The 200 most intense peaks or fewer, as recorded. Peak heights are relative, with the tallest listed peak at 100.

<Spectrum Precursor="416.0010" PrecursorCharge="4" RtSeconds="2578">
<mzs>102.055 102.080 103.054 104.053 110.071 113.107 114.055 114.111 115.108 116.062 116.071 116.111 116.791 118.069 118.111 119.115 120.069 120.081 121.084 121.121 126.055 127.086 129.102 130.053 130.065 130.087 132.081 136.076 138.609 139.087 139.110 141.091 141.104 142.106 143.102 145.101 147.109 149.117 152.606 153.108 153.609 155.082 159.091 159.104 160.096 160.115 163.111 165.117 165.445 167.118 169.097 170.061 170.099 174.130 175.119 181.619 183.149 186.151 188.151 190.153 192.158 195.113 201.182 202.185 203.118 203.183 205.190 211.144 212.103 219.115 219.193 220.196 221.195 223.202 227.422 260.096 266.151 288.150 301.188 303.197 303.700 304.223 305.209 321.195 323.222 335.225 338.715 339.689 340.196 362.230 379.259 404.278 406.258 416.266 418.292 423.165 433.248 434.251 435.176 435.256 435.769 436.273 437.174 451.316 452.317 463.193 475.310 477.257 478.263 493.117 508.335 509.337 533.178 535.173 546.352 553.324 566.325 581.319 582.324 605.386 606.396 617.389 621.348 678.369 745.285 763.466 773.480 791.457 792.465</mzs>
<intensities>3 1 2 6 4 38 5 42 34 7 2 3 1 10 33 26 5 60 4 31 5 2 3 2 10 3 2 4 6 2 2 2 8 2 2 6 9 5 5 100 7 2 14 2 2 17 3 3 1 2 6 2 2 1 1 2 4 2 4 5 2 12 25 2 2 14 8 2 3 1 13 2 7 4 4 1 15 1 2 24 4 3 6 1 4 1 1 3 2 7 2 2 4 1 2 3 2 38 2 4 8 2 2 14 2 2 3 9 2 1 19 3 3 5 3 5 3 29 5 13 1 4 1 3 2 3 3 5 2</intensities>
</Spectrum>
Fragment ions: [(451.316, "y1 +K(+304.21)"), (508.335, "y2 +G"), (605.386, "y3 +P"), (303.197, "y3^2+"), (338.715, "y4^2+ +A"), (773.480, "y5 +P"), (435.769, "y6^2+ +P"), (434.251, "b1 +(+304.21)-E"), (581.319, "b2 +F"), (678.369, "b3 +P"), (791.457, "b4 +L"), (406.258, "a1"), (553.324, "a2"), (102.055, "immonium E"), (305.209, "intact tag"), (113.107, "reporter ion"), (114.111, "reporter ion"), (115.108, "reporter ion"), (116.111, "reporter ion"), (118.111, "reporter ion"), (119.115, "reporter ion"), (121.121, "reporter ion"), (303.700, "y3^2+ M+1"), (435.256, "b1 M+1"), (436.273, "y6^2+ M+1"), (452.317, "y1 M+1"), (509.337, "y2 M+1"), (582.324, "b2 M+1"), (792.465, "b4 M+1")]
Sequence: (+304.21)-EFPLPPAPGK(+304.21) [99%]
Modified residues: an iTRAQ 8-plex tag on the N-terminus and an iTRAQ 8-plex tag on K10; Molecular formula: C65[13C]14H125N17[15N]2O19; Theoretical neutral mass: 1659.9810 Da; Precursor mass error: -3.6 ppm; Explained intensity: 42%; Backbone bonds with an ion: 9 of 9; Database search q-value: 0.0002; Neutral mass: 1659.975 Da

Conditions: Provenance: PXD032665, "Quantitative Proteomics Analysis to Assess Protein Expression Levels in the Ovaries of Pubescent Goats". Taxonomy: Capra hircus. Ovarian proteins extracted, trypsin digested, iTRAQ labelled and pooled; Easy-nLC 1200 C18 nano-LC (60 min gradient) coupled to Orbitrap Exploris 480, nano-ESI positive, data-dependent acquisition with HCD. Sample conditions: strain: Anhui white goat; material: ovary; itraq mix: prepubertal and pubertal ovaries. Proteolytic enzyme: trypsin.